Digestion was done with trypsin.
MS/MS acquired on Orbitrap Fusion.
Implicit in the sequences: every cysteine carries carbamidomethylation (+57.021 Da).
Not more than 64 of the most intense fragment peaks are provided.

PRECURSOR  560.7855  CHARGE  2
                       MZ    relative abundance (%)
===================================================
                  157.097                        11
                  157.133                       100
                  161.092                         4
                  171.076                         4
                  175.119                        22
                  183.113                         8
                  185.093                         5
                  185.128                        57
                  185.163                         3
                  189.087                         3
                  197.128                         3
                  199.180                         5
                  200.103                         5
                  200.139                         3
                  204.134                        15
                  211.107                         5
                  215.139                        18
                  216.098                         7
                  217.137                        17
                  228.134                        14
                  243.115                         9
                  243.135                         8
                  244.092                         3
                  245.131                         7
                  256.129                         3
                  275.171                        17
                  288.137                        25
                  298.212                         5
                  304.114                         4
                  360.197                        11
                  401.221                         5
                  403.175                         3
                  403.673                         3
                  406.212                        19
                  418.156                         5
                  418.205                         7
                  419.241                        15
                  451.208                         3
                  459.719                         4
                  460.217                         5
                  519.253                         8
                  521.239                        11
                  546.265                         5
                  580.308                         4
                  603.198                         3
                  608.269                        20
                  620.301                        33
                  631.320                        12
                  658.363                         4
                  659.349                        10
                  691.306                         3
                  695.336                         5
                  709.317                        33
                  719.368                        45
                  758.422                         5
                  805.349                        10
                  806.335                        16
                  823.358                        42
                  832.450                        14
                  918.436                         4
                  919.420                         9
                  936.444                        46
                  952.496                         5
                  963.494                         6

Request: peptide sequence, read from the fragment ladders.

The neutral mass is 1119.556 Da for the 2+ precursor at m/z 560.7855.

y ladder as read from the C-terminus, with water plus a proton (19.018) as the base:
y2 204.134: +185.116 = possibly G + K
y3 275.171: +71.037 = A
y4 406.212: +131.041 = M
y5 521.239: +115.027 = D
y6 608.269: +87.030 = S
y7 709.317: +101.048 = T
y8 823.358: +114.041 = N
y9 936.444: +113.086 = L/I
From: last y ion; to: whole peptide (MH+); difference: 184.12 = possibly A + L/I

b ladder as read from the N-terminus, with a proton (1.007) as the base:
b2 185.128: +184.121 = possibly A + L/I
b3 298.212: +113.084 = L/I

Combined: <gap 184.121>LNTSDMA<gap 185.116>. These steps give only the mass of each gap. I and L are not distinguished.

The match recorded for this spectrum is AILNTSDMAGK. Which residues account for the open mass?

- AI: calculated 184.121, observed 184.121
- GK: calculated 185.116, observed 185.116
The peptide's calculated mass is 1119.559 Da.

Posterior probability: 0.99
Peaks accounted for:
| m/z | ion |
|---|---|
| 157.13 | a2 |
| 161.09 | int. TS-28 |
| 171.08 | int. TS-18 |
| 185.13 | b2 |
| 189.09 | int. TS |
| 200.14 | int. LN-28 |
| 204.13 | y2 |
| 216.10 | int. NT |
| 228.13 | int. LN |
| 275.17 | y3 |
| 298.21 | b3 |
| 304.11 | int. TSD |
| 403.18 | y8-18(2+) |
| 403.67 | y8-17(2+) |
| 406.21 | y4 |
| 418.16 | int. NTSD |
| 459.72 | y9-18(2+) |
| 460.22 | y9-17(2+) |
| 521.24 | y5 |
| 608.27 | y6 |
| 691.31 | y7-18 |
| 709.32 | y7 |
| 805.35 | y8-18 |
| 806.34 | y8-17 |
| 823.36 | y8 |
| 918.44 | y9-18 |
| 919.42 | y9-17 |
| 936.44 | y9 |
Probable co-eluting peptide: GVMIVTTGADR (2+, m/z 560.29): b2 157.10, y1 175.12, b3 288.14, b4 401.22, y4 418.21, y5 519.25, y6 620.30, y7 719.37, y8 832.45, y9 963.49